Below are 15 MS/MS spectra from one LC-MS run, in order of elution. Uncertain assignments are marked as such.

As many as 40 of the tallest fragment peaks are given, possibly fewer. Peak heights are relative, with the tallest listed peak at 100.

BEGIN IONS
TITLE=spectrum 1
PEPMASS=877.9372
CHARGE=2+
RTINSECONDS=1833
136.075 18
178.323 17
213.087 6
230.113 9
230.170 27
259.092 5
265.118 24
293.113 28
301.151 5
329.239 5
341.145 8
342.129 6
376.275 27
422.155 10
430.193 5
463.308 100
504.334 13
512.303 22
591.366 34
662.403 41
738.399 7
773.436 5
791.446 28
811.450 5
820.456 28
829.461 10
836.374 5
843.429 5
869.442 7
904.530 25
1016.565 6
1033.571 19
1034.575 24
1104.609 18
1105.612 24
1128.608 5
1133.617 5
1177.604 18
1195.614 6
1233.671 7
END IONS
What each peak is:
imm Y: 136.075
internal TQ: 230.113
whole tag: 230.170
internal EE: 259.092
a2: 265.118
b2: 293.113
internal TQA: 301.151
y1: 376.275
b3: 422.155
internal ETQA: 430.193
y2: 504.334
y3: 591.366
y4: 662.403
y5-H2O: 773.436
y5: 791.446
y6: 904.530
y7: 1033.571
y7+i: 1034.575
y8: 1104.609
y8+i: 1105.612
Possible peptides: {"YEETQAELEASQK[+229.1629]": "almost certain"}
Formula: C72[13C]4H120N17[15N]O29 | Mass error: +1.4 ppm | Intensity explained: 58% | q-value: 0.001

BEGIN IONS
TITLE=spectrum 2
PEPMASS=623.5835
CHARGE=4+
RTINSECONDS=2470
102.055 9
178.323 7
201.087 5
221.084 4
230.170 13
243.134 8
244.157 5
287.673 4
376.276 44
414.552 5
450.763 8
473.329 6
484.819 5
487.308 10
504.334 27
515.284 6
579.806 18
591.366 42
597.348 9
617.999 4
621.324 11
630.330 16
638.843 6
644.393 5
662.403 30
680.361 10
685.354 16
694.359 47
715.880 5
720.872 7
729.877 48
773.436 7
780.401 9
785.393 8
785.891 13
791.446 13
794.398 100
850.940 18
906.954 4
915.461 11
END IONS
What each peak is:
imm E: 102.055
internal AE: 201.087
whole tag: 230.170
internal EL: 243.134
y2-NH3²⁺: 244.157
y3-NH3²⁺: 287.673
y1: 376.276
y2-NH3: 487.308
y2: 504.334
b4²⁺: 515.284
b5²⁺: 579.806
y3: 591.366
b6-H2O²⁺: 621.324
b6²⁺: 630.330
y4-H2O: 644.393
y4: 662.403
b7-H2O²⁺: 685.354
b7²⁺: 694.359
b8-H2O²⁺: 720.872
b8²⁺: 729.877
y5-H2O: 773.436
b9-H2O²⁺: 785.393
b9-NH3²⁺: 785.891
y5: 791.446
b9²⁺: 794.398
b10²⁺: 850.940
b11-NH3²⁺: 906.954
b11²⁺: 915.461
Possible peptides: {"[+229.1629]-QK[+229.1629]YEETQAELEASQK[+229.1629] plus a sodium ion in place of a proton (+21.982 Da), site not determined": "highly likely"}

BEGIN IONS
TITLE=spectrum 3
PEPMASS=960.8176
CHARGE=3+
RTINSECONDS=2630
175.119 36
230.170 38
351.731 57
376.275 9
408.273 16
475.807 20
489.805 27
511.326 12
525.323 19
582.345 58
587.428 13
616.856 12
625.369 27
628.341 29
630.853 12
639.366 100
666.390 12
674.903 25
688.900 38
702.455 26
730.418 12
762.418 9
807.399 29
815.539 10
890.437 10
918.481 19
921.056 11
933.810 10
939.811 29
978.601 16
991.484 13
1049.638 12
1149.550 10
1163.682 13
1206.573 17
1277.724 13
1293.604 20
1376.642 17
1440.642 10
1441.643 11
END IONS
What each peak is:
y1: 175.119
whole tag: 230.170
b2²⁺: 351.731
b3²⁺: 408.273
b4²⁺: 489.805
b5²⁺: 525.323
b6²⁺: 582.345
b1: 587.428
y6: 628.341
b7-NH3²⁺: 630.853
b7²⁺: 639.366
b8²⁺: 688.900
b2: 702.455
b9²⁺: 762.418
b3: 815.539
b4: 978.601
b5: 1049.638
b6: 1163.682
b7: 1277.724
y14-CH4SO: 1440.642
y14-CH4SO+i: 1441.643
Possible peptides: {"[+229.1629]-K[+229.1629]DLYANNVM[+15.9949]SGGTTM[+31.9898]YPGIADR": "highly likely"}
Formula: C117[13C]8H200N30[15N]2O41S2 | Mass error: +3.8 ppm | Intensity explained: 64% | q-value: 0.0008

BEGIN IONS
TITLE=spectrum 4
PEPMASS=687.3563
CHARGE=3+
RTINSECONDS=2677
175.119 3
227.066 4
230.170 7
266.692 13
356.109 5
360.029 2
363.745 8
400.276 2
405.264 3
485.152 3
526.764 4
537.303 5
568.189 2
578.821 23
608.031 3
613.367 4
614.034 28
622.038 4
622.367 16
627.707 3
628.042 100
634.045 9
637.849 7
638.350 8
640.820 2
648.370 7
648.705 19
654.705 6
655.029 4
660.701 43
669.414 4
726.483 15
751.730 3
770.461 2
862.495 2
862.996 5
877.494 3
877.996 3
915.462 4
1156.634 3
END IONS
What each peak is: none
Possible peptides: no peptide assigned

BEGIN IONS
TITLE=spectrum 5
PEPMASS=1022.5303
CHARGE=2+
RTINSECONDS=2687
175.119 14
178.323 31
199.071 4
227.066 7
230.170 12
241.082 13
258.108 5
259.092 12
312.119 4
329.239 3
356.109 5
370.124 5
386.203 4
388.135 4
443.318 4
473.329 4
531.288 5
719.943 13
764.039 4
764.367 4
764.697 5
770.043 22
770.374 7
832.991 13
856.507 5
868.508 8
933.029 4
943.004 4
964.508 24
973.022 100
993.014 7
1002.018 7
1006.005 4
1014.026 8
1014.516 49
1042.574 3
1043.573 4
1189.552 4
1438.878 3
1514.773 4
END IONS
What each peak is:
y1: 175.119
whole tag: 230.170
b1: 329.239
y2-NH3: 386.203
y3: 531.288
b5: 856.507
b7: 1042.574
b7+i: 1043.573
Possible peptides: {"[+229.1629]-VRELEGEVENEQK[+100.0160]R": "about even"}

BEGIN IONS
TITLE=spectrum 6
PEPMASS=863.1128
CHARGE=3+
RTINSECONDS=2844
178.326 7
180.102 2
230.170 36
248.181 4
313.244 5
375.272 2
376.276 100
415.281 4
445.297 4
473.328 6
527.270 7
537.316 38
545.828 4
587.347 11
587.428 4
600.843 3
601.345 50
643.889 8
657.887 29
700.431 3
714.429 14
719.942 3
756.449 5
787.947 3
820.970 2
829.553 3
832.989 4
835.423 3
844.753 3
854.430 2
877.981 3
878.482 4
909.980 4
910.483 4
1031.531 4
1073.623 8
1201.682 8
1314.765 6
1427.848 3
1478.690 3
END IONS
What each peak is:
whole tag: 230.170
y1: 376.276
b3²⁺: 415.281
y2: 527.270
b5²⁺: 537.316
b1: 587.428
b6²⁺: 601.345
b7²⁺: 657.887
b8²⁺: 714.429
b9²⁺: 787.947
b3: 829.553
b11²⁺: 909.980
b11²⁺+i: 910.483
b5: 1073.623
b6: 1201.682
b7: 1314.765
b8: 1427.848
Possible peptides: {"[+229.1629]-K[+229.1629]LEEDQIIM[+15.9949]EDQNC[+47.9847]K[+229.1629]": "highly likely"}
Formula: C99[13C]12H186N23[15N]3O39S2 | Mass error: +1.6 ppm | Intensity explained: 77% | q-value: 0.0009

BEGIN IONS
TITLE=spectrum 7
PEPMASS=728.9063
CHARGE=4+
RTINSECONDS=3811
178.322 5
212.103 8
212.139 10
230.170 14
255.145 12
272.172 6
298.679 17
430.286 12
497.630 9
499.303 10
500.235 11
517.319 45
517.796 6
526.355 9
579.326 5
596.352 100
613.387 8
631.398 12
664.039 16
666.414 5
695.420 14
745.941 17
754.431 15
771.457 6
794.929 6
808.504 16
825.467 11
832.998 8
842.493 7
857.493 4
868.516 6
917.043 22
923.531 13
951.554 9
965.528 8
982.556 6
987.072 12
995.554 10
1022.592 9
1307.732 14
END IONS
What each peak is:
internal PN: 212.103
whole tag: 230.170
y2-NH3: 255.145
y2: 272.172
y5²⁺: 298.679
b2: 430.286
y4: 499.303
internal PSSLD: 500.235
b3: 517.319
internal PAK[+229.1629]: 526.355
y5-NH3: 579.326
y5: 596.352
internal AK[+229.1629]PS: 613.387
y6: 695.420
y7: 808.504
y13²⁺: 832.998
y14²⁺: 868.516
y15²⁺: 917.043
y8: 923.531
y16-H3PO4²⁺: 951.554
y17-H3PO4²⁺: 987.072
y18-H3PO4²⁺: 1022.592
y12: 1307.732
Possible peptides: {"[+229.1629]-TVSPRAAS[+79.9663]PAK[+229.1629]PSSLDLVPNLPR with an M+1 precursor": "almost certain"}
Formula: C120[13C]8H218N33[15N]2O39P | Intensity explained: 72% | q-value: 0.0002

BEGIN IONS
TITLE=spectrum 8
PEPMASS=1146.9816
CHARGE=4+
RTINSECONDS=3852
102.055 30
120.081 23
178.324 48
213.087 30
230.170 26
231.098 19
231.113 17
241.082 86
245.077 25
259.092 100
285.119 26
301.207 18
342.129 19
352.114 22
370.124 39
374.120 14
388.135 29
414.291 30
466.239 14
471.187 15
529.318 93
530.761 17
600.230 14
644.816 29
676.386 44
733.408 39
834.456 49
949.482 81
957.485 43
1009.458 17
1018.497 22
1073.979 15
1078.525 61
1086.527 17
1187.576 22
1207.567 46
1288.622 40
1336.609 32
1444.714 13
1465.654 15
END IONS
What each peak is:
imm E: 102.055
imm F: 120.081
internal TE-H2O: 213.087
whole tag: 230.170
internal TE: 231.098
internal EE-H2O: 241.082
internal DE: 245.077
internal EE: 259.092
y2: 285.119
b1: 301.207
internal EEE-H2O: 370.124
internal DEE: 374.120
internal EEE: 388.135
b2: 414.291
b3: 529.318
b4: 676.386
b5: 733.408
b6: 834.456
b7: 949.482
y6: 957.485
b8: 1078.525
y7: 1086.527
y8: 1187.576
b9: 1207.567
b10: 1336.609
b11: 1465.654
Possible peptides: {"[+229.1629]-AIDFGTDEEEEEEEFTEEEADEEEGVT[+79.9663]TEGK[+229.1629]EEHQ[+0.9840]": "highly likely"}
Formula: C182[13C]8H281N40[15N]2O87P | Mass error: +3.7 ppm | Intensity explained: 77%

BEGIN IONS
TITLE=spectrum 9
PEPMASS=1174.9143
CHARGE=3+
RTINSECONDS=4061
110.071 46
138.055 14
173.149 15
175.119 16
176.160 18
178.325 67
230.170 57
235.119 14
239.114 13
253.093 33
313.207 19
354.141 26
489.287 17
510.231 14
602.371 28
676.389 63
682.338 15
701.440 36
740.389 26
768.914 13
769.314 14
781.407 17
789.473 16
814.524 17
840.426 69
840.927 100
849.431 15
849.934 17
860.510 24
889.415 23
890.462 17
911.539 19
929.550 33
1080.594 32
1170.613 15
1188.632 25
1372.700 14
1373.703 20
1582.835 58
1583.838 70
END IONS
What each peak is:
imm H: 110.071
y1: 175.119
whole tag: 230.170
b3: 489.287
b4: 602.371
y6-CH4SO: 676.389
b5: 701.440
y6: 740.389
y7-CH4SO: 789.473
b6: 814.524
b15-H3PO4²⁺: 840.426
b15-H3PO4²⁺+i: 840.927
y8-CH4SO: 860.510
b15²⁺: 889.415
b7-H2O: 911.539
b7: 929.550
y10-CH4SO: 1080.594
b10-H2O: 1170.613
b10: 1188.632
y12-CH4SO: 1372.700
y12-CH4SO+i: 1373.703
y14-CH4SO: 1582.835
y14-CH4SO+i: 1583.838
Possible peptides: {"[+229.1629]-TTGIVLDSGDGVT[+79.9663]HN[+0.9840]VPIYEGYALPHAIM[+15.9949]R": "highly likely"}
Formula: C150[13C]4H242N38[15N]O51PS | Mass error: +3.0 ppm | Intensity explained: 71%

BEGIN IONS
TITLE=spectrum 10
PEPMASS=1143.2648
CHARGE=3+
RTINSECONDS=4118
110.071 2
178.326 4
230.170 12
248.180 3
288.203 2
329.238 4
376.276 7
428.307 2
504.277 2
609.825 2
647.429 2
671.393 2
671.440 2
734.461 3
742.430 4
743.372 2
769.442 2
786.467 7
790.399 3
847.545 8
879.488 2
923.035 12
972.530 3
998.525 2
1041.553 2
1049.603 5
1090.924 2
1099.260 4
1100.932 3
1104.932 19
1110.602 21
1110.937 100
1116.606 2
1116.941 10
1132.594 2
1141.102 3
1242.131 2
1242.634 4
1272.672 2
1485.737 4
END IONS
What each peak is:
whole tag: 230.170
b1: 329.238
y1: 376.276
b2: 428.307
y4: 647.429
b4: 671.440
y5: 734.461
b12-H3PO4²⁺: 743.372
b5-NH3: 769.442
b5: 786.467
y6: 847.545
y15²⁺: 923.035
b7: 972.530
b8-H3PO4: 1041.553
y8: 1049.603
p-H3PO4³⁺: 1110.602
b19-H3PO4²⁺: 1141.102
b21-H3PO4²⁺: 1242.131
b21-H3PO4²⁺+i: 1242.634
y22-H3PO4²⁺: 1272.672
b12-H3PO4: 1485.737
Possible peptides: {"[+229.1629]-VVSRN[+0.9840]GES[+79.9663]SELDLQGIRIDSDISGTLK[+229.1629]": "highly likely"}
Formula: C136[13C]8H246N37[15N]2O54P | Mass error: +2.2 ppm | Intensity explained: 40%

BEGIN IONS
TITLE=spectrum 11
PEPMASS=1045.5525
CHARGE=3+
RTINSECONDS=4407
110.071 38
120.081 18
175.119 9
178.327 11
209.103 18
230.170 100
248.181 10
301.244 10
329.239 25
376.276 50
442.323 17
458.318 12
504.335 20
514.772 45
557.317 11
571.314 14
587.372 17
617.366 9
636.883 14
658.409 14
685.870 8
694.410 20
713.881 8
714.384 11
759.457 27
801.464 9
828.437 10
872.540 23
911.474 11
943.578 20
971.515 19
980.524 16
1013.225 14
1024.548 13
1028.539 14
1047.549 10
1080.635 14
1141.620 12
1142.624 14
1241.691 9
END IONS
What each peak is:
imm H: 110.071
imm F: 120.081
internal HA: 209.103
whole tag: 230.170
a1: 301.244
b1: 329.239
y1: 376.276
b2: 442.323
y2: 504.335
y3-H3PO4: 587.372
y4-H3PO4: 658.409
b4: 694.410
y5-H3PO4: 759.457
y6-H3PO4: 872.540
y7-H3PO4: 943.578
y8-H3PO4: 1080.635
Possible peptides: {"[+229.1629]-VIHDNFGIVEGLMTTVHAITAT[+79.9663]QK[+229.1629] with an M+1 precursor": "more likely than not"}

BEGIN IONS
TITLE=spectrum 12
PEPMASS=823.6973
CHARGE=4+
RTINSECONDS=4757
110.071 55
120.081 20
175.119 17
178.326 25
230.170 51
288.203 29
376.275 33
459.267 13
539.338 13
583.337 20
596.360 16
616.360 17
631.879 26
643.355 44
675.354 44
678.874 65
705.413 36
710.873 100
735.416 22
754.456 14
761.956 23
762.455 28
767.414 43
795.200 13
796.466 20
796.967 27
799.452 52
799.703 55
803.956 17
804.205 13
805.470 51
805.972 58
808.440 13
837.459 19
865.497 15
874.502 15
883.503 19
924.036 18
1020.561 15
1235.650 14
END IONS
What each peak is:
imm H: 110.071
imm F: 120.081
y1: 175.119
whole tag: 230.170
y2: 288.203
y4: 459.267
b5²⁺: 539.338
b6²⁺: 596.360
b7²⁺: 631.879
b8²⁺: 705.413
y7-H3PO4: 754.456
b9²⁺: 761.956
b9²⁺+i: 762.455
b10-H2O²⁺: 796.466
b10-H2O²⁺+i: 796.967
b10²⁺: 805.470
b10²⁺+i: 805.972
Possible peptides: {"[+229.1629]-ITK[+229.1629]FENAFLSHVISQHQS[+79.9663]LLGNIR with an M+1 precursor": "less likely", "[+229.1629]-ITK[+229.1629]FENAFLSHVIS[+79.9663]Q[+0.9840]HQSLLGNIR": "less likely", "[+229.1629]-ITK[+229.1629]FENAFLSHVIS[+79.9663]QHQ[+0.9840]SLLGNIR": "less likely", "[+229.1629]-ITK[+229.1629]FENAFLSHVIS[+79.9663]QHQSLLGNIR with an M+1 precursor": "less likely"}

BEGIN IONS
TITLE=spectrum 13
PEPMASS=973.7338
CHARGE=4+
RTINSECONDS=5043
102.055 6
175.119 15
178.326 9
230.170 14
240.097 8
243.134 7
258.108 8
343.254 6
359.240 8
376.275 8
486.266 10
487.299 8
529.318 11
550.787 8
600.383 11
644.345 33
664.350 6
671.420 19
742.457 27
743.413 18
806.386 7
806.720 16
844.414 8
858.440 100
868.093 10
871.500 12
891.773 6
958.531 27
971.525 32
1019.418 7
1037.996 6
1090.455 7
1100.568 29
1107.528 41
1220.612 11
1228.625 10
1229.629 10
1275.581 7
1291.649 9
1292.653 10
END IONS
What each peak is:
imm E: 102.055
y1: 175.119
whole tag: 230.170
internal EQ-H2O: 240.097
internal LE: 243.134
internal EQ: 258.108
b1: 343.254
y3: 359.240
y4: 487.299
b3: 529.318
y5: 600.383
b4: 644.345
y6: 671.420
y7: 742.457
b5: 743.413
b21³⁺: 806.386
b21³⁺+i: 806.720
b6: 858.440
y8: 871.500
y9: 958.531
b7: 971.525
b17²⁺: 1037.996
b8: 1100.568
y10: 1107.528
y11: 1220.612
b9: 1228.625
b9+i: 1229.629
y12: 1291.649
y12+i: 1292.653
Possible peptides: {"[+229.1629]-LADDVDLEQVAN[+0.9840]ETHGHVGADLAALC[+45.9877]SEAALQAIR": "more likely than not", "[+229.1629]-LADDVDLEQVANETHGHVGADLAALC[+45.9877]SEAALQAIR with an M+1 precursor": "less likely"}
A deamidated peptide is hard to tell from a heavier isotope of the unmodified one.

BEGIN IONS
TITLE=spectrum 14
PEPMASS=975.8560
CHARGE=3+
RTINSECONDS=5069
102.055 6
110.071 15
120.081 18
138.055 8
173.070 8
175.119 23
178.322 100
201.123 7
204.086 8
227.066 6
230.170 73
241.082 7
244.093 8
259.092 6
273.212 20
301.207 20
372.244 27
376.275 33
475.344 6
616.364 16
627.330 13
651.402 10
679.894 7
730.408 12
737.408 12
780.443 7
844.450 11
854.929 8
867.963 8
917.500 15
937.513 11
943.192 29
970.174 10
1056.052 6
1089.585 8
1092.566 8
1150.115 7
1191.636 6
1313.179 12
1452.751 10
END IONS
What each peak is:
imm F: 120.081
y1: 175.119
whole tag: 230.170
a1: 273.212
b1: 301.207
b4: 627.330
b8²⁺: 679.894
b9²⁺: 737.408
b11²⁺: 867.963
b12²⁺: 917.500
p-NH3³⁺: 970.174
b15²⁺: 1056.052
y10: 1092.566
y18²⁺: 1150.115
y11: 1191.636
y21²⁺: 1313.179
y13: 1452.751
Possible peptides: {"[+229.1629]-APNDFNLK[+229.1629]DFNVGGYIQ[+0.9840]AVLDR": "more likely than not"}

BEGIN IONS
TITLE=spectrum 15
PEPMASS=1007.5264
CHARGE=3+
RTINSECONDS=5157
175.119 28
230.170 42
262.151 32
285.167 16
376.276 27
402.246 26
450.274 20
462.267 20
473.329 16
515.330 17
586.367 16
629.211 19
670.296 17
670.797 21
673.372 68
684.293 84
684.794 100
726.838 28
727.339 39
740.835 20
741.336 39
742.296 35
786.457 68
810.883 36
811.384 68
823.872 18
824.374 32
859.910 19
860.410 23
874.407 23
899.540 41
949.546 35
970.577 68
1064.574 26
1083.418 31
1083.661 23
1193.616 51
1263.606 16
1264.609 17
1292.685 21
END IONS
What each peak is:
y1: 175.119
whole tag: 230.170
y2: 262.151
y4: 462.267
b4: 673.372
b5: 786.457
y13²⁺: 810.883
y13²⁺+i: 811.384
b6: 899.540
b7: 970.577
b8: 1083.661
y10: 1263.606
y10+i: 1264.609
Possible peptides: {"[+229.1629]-SLQDIIAILGM[+15.9949]DELSEEDK[+100.0160]LTVSR": "less likely"}

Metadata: Origin (species): Mus musculus. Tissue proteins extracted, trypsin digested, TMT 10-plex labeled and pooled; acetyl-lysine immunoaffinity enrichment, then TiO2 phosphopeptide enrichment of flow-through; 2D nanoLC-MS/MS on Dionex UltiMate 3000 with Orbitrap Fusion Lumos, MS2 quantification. Sample conditions: strain: C57BL/6J; material: quadriceps muscle; extract: TiO2 phosphopeptide enrichment (acetyl-lysine flow-through); sex: male; mixed groups: young, aged, aged + Corylin, pooled reference. The proteins were cleaved with trypsin. The mass spectrometer used for acquisition was Orbitrap Fusion Lumos.